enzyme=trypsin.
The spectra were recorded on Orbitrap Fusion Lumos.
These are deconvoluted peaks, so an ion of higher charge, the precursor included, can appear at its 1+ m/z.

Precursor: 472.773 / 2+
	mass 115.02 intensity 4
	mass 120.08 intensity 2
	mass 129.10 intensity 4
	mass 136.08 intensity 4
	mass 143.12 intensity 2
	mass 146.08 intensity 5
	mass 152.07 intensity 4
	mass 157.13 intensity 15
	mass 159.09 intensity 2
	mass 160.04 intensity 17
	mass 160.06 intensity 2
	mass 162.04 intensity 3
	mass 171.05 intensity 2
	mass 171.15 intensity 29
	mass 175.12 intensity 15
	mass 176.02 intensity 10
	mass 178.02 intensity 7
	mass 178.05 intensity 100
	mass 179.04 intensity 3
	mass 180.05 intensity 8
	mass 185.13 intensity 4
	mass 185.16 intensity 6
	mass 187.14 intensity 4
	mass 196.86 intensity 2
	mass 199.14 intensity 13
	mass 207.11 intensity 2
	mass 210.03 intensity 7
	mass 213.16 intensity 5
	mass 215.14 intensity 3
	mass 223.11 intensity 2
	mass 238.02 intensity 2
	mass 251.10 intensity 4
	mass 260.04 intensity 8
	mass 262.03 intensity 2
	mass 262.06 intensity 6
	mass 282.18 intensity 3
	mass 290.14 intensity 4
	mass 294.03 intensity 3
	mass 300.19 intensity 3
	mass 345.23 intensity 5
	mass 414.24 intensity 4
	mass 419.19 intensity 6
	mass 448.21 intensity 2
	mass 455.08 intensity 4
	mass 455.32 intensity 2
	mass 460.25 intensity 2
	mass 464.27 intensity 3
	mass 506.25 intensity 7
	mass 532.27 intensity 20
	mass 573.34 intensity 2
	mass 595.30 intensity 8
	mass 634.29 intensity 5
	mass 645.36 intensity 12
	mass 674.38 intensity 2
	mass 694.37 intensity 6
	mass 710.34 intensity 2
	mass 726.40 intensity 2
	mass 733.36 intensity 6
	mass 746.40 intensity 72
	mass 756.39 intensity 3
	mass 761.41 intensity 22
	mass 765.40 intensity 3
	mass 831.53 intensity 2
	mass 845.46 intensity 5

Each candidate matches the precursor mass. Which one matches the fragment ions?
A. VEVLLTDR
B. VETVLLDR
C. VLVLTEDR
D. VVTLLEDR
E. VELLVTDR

Option D, VVTLLEDR.

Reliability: near certain, 99%
Fragment assignments:
171.15  a2
175.12  y1
199.14  b2
282.18  b3-18
290.14  y2
300.19  b3
414.24  y7-18^2
419.19  y3
464.27  p-17^2
532.27  y4
645.36  y5
746.40  y6
845.46  y7